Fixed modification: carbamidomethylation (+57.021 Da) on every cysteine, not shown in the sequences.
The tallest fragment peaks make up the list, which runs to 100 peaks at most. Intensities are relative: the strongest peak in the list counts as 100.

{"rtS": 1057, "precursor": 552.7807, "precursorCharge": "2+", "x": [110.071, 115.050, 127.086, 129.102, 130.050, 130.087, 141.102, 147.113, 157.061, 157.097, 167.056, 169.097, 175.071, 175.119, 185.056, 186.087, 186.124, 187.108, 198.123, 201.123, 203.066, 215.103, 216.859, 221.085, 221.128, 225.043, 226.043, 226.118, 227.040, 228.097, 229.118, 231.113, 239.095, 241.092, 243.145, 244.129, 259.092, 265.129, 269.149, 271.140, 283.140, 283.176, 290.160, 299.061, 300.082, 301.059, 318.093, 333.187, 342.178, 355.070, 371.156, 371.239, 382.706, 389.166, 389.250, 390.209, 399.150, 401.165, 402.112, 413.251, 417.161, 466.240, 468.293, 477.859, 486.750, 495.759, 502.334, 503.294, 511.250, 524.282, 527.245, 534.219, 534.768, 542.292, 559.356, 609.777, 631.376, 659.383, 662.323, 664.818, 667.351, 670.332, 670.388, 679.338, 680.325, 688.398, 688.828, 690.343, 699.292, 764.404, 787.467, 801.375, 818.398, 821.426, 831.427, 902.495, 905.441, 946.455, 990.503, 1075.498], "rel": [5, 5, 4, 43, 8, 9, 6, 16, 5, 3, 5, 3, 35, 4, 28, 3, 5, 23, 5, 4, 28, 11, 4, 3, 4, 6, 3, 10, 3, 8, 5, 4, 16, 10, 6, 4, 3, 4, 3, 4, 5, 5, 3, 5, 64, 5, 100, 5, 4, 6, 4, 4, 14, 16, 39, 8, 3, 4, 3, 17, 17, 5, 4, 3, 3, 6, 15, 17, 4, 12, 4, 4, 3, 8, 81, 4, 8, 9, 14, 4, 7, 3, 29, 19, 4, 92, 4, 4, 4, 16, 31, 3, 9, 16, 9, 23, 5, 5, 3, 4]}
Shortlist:
- DSDVEGLK(gg)K (0.99)
Theoretical neutral mass: 1103.5459 Da
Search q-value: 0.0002
Protein's organism: Phaffia rhodozyma
Observed mass: 1103.547 Da
Order not shown by the fragments: D1-S2
Assignments:
mz,ion
318.093,b3
688.398,y5
559.356,y4
300.082,b3-18
129.102,y1-18
389.250,y2
175.071,a2
787.467,y6
670.388,y5-18
203.066,b2
185.056,b2-18
187.108,internal DV-28
902.495,y7
413.251,internal GLK(gg)
417.161,b4
389.166,a4
147.113,y1
502.334,y3
215.103,internal DV
130.087,y1-17
542.292,internal EGLK(gg)
229.118,internal VE
371.239,y2-18
201.123,internal VE-28
401.165,internal DVEG
486.750,y8-17(2+)
399.150,b4-18

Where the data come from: Sample origin: Phaffia rhodozyma. Recorded for this sample: strain: CBS 6938; genotype: wild type; material: cells; time: 12 h culture; extract: K-ε-GG ubiquitin remnant peptide enrichment. Digested with trypsin. Fragmentation: HCD; instrument: Q Exactive HF-X.